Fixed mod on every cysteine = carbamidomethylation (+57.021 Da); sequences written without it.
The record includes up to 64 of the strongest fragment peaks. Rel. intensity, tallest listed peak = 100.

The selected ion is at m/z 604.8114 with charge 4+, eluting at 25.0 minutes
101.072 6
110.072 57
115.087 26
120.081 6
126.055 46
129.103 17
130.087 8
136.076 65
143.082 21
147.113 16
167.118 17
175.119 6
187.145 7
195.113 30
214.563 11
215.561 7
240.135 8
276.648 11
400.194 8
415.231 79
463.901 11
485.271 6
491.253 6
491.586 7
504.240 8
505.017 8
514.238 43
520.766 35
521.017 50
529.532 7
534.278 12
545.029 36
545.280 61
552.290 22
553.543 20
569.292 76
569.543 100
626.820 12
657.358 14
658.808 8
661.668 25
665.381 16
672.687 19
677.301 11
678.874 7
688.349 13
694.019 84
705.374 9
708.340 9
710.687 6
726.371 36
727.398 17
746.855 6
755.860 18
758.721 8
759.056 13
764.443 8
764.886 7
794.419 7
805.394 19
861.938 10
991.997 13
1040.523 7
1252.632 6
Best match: AAPPPPVLM(ox)HHGESSQVLHPGNK (confidence 99%)
Elemental formula: C106H166N32O31S; Matched intensity: 57%; Bonds covered: 11 of 22
Marked peaks: 101.072 immonium Q, 110.072 immonium H, 115.087 a2, 129.103 y1-H2O, 130.087 y1-NH3, 143.082 b2, 147.113 y1, 240.135 b3, 276.648 y5^2, 415.231 y4, 463.901 y13^3, 545.029 y20^4, 545.280 y20^4 M+1, 552.290 y5, 569.292 y21^4, 569.543 y21^4 M+1, 626.820 y12^2, 661.668 y18^3, 665.381 y6, 694.019 y19^3, 726.371 y20^3, 758.721 y21^3, 759.056 y21^3 M+1, 764.443 y7, 991.997 y18^2, 1040.523 y19^2, 1252.632 y12

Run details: The sample was taken from Homo sapiens. The sample: material: blood plasma. Peptides were fragmented with HCD.